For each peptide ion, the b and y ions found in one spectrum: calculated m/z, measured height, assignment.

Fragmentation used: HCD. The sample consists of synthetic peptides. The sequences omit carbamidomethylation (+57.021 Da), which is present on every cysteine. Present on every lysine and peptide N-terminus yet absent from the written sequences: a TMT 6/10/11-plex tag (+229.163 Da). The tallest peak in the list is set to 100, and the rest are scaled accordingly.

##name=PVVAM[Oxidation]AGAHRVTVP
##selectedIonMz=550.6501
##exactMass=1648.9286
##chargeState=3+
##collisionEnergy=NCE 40
m/z | Rel. Int. | label
116.071 | 100 | y1
596.397 | 85 | b4
525.360 | 76 | b3
426.291 | 58 | b2
718.406 | 22 | b12^2
618.348 | 17 | b10^2
836.474 | 16 | y8
907.511 | 14 | y9
708.415 | 11 | y6
743.432 | 11 | b5
667.882 | 7 | b11^2
779.452 | 7 | y7
215.139 | 6 | y2
571.356 | 5 | y5
767.940 | 3 | b13^2
871.491 | 3 | b7
942.528 | 3 | b8
814.469 | 2 | b6

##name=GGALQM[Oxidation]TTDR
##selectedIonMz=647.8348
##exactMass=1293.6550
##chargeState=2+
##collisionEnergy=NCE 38
m/z | Rel. Int. | label
175.119 | 100 | y1
656.393 | 36 | b5
528.334 | 32 | b4
415.250 | 26 | b3
391.194 | 13 | y3
287.192 | 10 | b1
492.241 | 8 | y4
344.213 | 7 | b2
290.146 | 6 | y2
803.428 | 2 | b6
1120.551 | 2 | b9

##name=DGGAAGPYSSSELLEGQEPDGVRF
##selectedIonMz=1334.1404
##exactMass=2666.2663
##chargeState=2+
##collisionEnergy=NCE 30
m/z | Rel. Int. | label
478.277 | 100 | y4
345.197 | 39 | b1
690.357 | 35 | y6
601.314 | 30 | b5
1004.480 | 27 | y9
530.277 | 24 | b4
658.336 | 22 | b6
1005.484 | 15 | b9
1663.801 | 11 | b15
918.452 | 10 | b8
1308.591 | 10 | b12
1133.522 | 9 | y10
1246.606 | 8 | y11
1421.675 | 8 | b13
819.400 | 7 | y7
1251.601 | 7 | b23^2
459.240 | 6 | b3
1359.690 | 6 | y12
1534.759 | 6 | b14
1977.924 | 5 | b18
322.187 | 4 | y2
402.219 | 4 | b2
1092.516 | 4 | b10
1179.548 | 4 | b11
1575.765 | 3 | y14
1662.797 | 3 | y15
1749.829 | 3 | y16
421.256 | 2 | y3
755.389 | 2 | b7
947.458 | 2 | y8
1488.733 | 2 | y13
1848.881 | 2 | b17

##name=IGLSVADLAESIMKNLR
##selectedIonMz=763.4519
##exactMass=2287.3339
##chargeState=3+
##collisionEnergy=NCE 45
m/z | Rel. Int. | label
885.524 | 100 | b7
600.392 | 94 | b4
400.276 | 72 | b2
175.119 | 69 | y1
343.254 | 56 | b1
513.360 | 53 | b3
699.460 | 39 | b5
770.497 | 17 | b6
1090.660 | 16 | y7
890.544 | 15 | y5
402.246 | 14 | y3
702.416 | 14 | y10^2
545.834 | 13 | y7^2
288.203 | 12 | y2
1219.703 | 11 | y8
1003.628 | 10 | y6
1290.740 | 10 | y9
998.608 | 8 | b8
1403.824 | 7 | y10
610.355 | 6 | y8^2
759.504 | 6 | y4
1069.646 | 6 | b9
645.874 | 5 | y9^2
380.256 | 3 | y4^2
502.318 | 3 | y6^2
1057.618 | 3 | b16^2
1198.688 | 3 | b10
1518.851 | 3 | y11
1589.888 | 2 | y12

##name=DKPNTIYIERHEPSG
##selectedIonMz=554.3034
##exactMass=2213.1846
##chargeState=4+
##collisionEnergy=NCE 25
m/z | Rel. Int. | label
652.363 | 100 | b12^3
260.124 | 37 | y3
507.803 | 32 | b5^2
564.345 | 28 | b6^2
609.349 | 21 | b11^3
645.877 | 12 | b7^2
1087.517 | 9 | y9
544.262 | 8 | y9^2
563.663 | 7 | b10^3
341.667 | 5 | y6^2
924.453 | 5 | y8
457.279 | 4 | b4^2
766.940 | 4 | b9^2
811.369 | 4 | y7
389.167 | 3 | y4
462.730 | 3 | y8^2
702.419 | 3 | b8^2
682.327 | 1 | y6

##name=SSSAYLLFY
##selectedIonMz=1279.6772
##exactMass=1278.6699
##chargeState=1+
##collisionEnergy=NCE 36
m/z | Rel. Int. | label
725.367 | 100 | b5
562.303 | 73 | b4
838.451 | 50 | b6
491.266 | 33 | b3
951.535 | 13 | b7
317.202 | 9 | b1
404.234 | 9 | b2
329.150 | 1 | y2
1098.603 | 1 | b8

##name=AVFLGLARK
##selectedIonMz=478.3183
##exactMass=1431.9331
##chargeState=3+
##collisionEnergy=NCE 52
m/z | Rel. Int. | label
400.276 | 100 | b2
301.207 | 96 | b1
547.344 | 57 | b3
376.276 | 41 | y1
717.450 | 14 | b5
302.211 | 12 | y3^2
660.428 | 11 | b4
529.340 | 6 | b8^2
387.263 | 2 | y5^2
773.519 | 2 | y5
830.534 | 2 | b6
886.604 | 2 | y6
1033.672 | 2 | y7

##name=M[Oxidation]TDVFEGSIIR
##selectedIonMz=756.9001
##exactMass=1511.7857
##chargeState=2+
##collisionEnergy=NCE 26
m/z | Rel. Int. | label
920.520 | 100 | y8
545.341 | 86 | y5
175.119 | 63 | y1
1035.547 | 50 | y9
593.280 | 49 | b3
1136.595 | 43 | y10
968.460 | 36 | b6
377.206 | 20 | b1
1112.513 | 19 | b8
1225.597 | 17 | b9
692.349 | 14 | b4
1338.681 | 14 | b10
821.452 | 13 | y7
839.417 | 11 | b5
674.383 | 7 | y6
478.253 | 6 | b2
288.203 | 5 | y2

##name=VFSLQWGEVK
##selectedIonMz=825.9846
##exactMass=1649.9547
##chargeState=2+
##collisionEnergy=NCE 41
m/z | Rel. Int. | label
329.239 | 100 | b1
563.339 | 78 | b3
376.276 | 75 | y1
476.307 | 53 | b2
661.408 | 44 | y4
475.344 | 42 | y2
804.482 | 42 | b5
676.423 | 33 | b4
847.488 | 30 | y5
604.387 | 13 | y3
1176.625 | 11 | b8
975.546 | 8 | y6
1047.583 | 6 | b7
1322.731 | 6 | y9
990.561 | 5 | b6
1175.662 | 5 | y8
1088.630 | 4 | y7
1275.693 | 2 | b9

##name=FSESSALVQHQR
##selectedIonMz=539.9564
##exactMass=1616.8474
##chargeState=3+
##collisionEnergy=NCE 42
m/z | Rel. Int. | label
568.295 | 100 | y4
667.363 | 88 | y5
767.377 | 85 | b5
838.414 | 80 | b6
440.236 | 72 | y3
593.313 | 61 | b3
175.119 | 56 | y1
680.345 | 47 | b4
464.271 | 44 | b2
303.178 | 43 | y2
377.239 | 34 | b1
780.448 | 28 | y6
951.498 | 21 | b7
220.622 | 13 | y3^2
851.485 | 11 | y7
334.185 | 10 | y5^2
390.727 | 3 | y6^2
938.517 | 3 | y8
284.651 | 2 | y4^2
1025.549 | 2 | y9
1050.567 | 2 | b8
426.246 | 1 | y7^2
722.375 | 1 | b11^2
1178.625 | 1 | b9

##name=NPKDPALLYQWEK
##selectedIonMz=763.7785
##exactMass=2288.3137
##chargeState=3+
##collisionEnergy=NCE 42
m/z | Rel. Int. | label
457.279 | 100 | b4^2
541.324 | 40 | b6^2
344.213 | 35 | b1
376.276 | 30 | y1
505.318 | 25 | y2
597.866 | 25 | b7^2
691.398 | 22 | y3
913.551 | 11 | b4
654.408 | 10 | b8^2
982.520 | 8 | y5
819.456 | 7 | y4
505.805 | 6 | b5^2
399.766 | 4 | b3^2
1081.641 | 3 | b6
1095.604 | 3 | y6
1376.778 | 3 | y9
441.266 | 2 | b2
735.940 | 2 | b9^2
798.524 | 2 | b3
1194.725 | 2 | b7
973.561 | 1 | y12^2
1010.604 | 1 | b5
1208.688 | 1 | y7

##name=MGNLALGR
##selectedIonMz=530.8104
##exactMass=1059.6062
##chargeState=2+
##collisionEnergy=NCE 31
m/z | Rel. Int. | label
175.119 | 100 | y1
716.396 | 83 | b5
532.275 | 33 | b3
645.359 | 33 | b4
700.410 | 33 | y7
829.480 | 33 | b6
886.502 | 33 | b7
361.211 | 17 | b1

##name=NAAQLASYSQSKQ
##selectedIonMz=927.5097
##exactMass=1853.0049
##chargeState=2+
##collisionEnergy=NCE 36
m/z | Rel. Int. | label
614.346 | 100 | b4
486.287 | 65 | b3
727.430 | 65 | b5
344.213 | 53 | b1
415.250 | 53 | b2
1056.552 | 44 | y7
1127.589 | 42 | y8
806.457 | 41 | y5
591.366 | 36 | y3
798.467 | 36 | b6
885.499 | 28 | b7
1240.673 | 25 | y9
504.334 | 21 | y2
719.425 | 21 | y4
854.475 | 20 | b12^2
969.520 | 20 | y6
1368.732 | 16 | y10
1048.562 | 12 | b8
1439.769 | 11 | y11
147.076 | 10 | y1
1263.653 | 8 | b10
1510.806 | 8 | y12
1135.594 | 6 | b9
1350.685 | 6 | b11